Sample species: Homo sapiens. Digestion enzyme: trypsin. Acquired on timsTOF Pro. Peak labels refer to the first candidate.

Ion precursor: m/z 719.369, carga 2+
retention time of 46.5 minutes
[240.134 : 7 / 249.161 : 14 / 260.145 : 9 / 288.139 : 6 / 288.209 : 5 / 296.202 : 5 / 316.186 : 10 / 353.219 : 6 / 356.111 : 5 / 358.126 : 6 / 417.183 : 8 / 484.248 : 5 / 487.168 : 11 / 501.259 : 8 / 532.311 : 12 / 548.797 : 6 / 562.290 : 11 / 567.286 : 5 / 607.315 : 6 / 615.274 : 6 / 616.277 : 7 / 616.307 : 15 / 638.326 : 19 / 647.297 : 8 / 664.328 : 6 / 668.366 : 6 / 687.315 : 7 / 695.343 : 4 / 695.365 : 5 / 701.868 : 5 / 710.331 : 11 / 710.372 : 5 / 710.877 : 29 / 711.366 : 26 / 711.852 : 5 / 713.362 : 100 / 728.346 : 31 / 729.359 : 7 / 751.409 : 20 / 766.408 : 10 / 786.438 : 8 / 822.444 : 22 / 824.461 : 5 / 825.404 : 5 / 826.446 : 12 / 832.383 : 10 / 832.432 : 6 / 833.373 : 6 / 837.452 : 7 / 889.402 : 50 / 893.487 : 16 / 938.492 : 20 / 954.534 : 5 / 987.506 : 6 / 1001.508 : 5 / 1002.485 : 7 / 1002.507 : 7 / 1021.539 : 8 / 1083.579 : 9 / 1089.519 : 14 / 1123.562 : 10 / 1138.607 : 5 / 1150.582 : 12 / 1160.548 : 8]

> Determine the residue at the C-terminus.
It is arginine (R).

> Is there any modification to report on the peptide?
Yes, the peptide bears propionamide on C1.

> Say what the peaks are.
638.326: y5 | 751.409: y6 +L | 822.444: y7 +A | 893.487: y8 +A | 1021.539: y9 +Q | 1150.582: y10 +E | 288.139: b2 +C[Propionamide]L | 417.183: b3 +E | 616.277: b5 +QA | 687.315: b6 +A | 567.286: y10-NH3++ | 260.145: a2

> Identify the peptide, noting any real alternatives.
C[Propionamide]LEQAALVNYSR
Probability correct: 0.99

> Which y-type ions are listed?
y5, y6, y7, y8, y9 and y10.

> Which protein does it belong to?
Calcium-dependent secretion activator 1 (CADPS, Q9ULU8), residues 841 to 852.

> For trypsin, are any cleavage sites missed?
No, none.